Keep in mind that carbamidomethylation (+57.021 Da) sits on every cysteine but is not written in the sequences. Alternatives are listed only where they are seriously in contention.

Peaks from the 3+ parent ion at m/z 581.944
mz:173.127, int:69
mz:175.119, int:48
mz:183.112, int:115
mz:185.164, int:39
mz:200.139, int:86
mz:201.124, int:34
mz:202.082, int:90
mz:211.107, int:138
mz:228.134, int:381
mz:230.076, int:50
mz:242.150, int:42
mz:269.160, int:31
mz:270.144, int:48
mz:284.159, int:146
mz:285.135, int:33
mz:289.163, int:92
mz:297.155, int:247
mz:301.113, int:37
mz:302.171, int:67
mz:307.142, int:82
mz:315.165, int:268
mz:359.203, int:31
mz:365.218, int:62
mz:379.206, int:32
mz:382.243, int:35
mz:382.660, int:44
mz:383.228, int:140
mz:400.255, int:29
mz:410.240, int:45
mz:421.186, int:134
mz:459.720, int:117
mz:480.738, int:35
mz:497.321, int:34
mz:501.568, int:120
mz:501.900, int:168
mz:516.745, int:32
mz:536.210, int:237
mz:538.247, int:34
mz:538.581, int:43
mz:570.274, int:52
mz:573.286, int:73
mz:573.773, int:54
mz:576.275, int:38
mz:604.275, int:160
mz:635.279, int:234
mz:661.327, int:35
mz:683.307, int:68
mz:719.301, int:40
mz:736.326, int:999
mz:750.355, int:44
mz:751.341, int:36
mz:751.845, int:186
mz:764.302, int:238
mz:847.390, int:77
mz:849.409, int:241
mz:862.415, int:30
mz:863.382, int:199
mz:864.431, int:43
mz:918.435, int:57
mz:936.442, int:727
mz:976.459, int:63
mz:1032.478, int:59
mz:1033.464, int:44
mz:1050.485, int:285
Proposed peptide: LQHFEELGEEKDNR [almost certain]
Formula: C74H114N22O27
Monoisotopic mass: 1742.8224 Da
Intensity explained: 22%
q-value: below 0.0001
Order not fixed by the main ion series: L1-Q2, F4-E6, G8-E9, E10-D12
Assignments: 175.12 (y1), 289.16 (y2), 661.33 (y5), 847.39 (y7), 480.74 (y8 2+), 683.31 (y11 2+), 751.85 (y12 2+), 501.57 (y12 3+), 242.15 (b2), 379.21 (b3), 936.44 (b8-H2O), 576.28 (precursor-NH3 3+), 501.90 (y12 3+ 13C)
Probably mixed in: STLVCPECAK, 2+, precursor 582.77. Ions: 302.17 (b3), 604.28 (y5), 764.30 (y6), 976.46 (y8)

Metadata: The sample was prepared from Cricetulus griseus. Sample conditions: strain: CHO-K1 (monoclonal antibody producing); material: cells; medium: SFM-II; treatment: temperature shift to 31 °C. The enzyme used for digestion was trypsin. Instrument used: Orbitrap Eclipse. Fragmentation used: HCD.